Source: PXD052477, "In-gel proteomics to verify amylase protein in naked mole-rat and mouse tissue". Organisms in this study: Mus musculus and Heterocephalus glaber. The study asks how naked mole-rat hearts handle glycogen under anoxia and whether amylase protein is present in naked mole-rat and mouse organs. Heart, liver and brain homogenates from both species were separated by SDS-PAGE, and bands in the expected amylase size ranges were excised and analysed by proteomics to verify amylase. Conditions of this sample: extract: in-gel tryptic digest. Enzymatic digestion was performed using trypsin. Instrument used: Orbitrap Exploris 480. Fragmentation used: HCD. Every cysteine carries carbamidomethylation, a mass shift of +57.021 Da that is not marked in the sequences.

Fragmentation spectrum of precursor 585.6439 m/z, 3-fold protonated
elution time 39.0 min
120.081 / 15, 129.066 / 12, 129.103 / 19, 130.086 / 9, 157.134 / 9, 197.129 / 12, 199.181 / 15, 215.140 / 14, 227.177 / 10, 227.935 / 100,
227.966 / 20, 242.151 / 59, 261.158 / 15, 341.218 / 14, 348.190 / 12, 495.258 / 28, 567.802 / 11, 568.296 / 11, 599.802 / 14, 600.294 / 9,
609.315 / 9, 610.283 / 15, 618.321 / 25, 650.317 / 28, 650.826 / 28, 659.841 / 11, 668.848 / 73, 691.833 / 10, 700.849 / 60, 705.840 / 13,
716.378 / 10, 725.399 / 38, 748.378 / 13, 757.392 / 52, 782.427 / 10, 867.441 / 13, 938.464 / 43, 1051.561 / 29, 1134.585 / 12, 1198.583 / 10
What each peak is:
261.158 y3+ +GGK
348.190 y4+ +S
495.258 y5+ +F
610.283 y6+ +N(deam)
867.441 y8+ +TR
938.464 y9+ +A
1051.561 y10+ +L
1198.583 y11+ +M(ox)
599.802 y11++
650.317 y12++ +T
700.849 y13++ +T
757.392 y14++ +L
129.066 b2+ +GA
242.151 b3+ +I
129.103 y1-H2O+
130.086 y1-NH3+
748.378 y7-H2O+
567.802 y11-CH4SO++
668.848 y13-CH4SO++
197.129 int(LT-H2O)
199.181 int(IL-CO)
215.140 int(LT)
227.177 int(IL)
120.081 immonium F
Peptide call: GAILTTM(ox)LATRN(deam)FSGGK, very strong
Mods: oxidation on M7 and deamidation on N12; Molecular formula: C75H127N21O25S; Calculated mass: 1753.9033 Da; Residues whose order the peaks leave open: G1-A2, T10-R11, G15-K17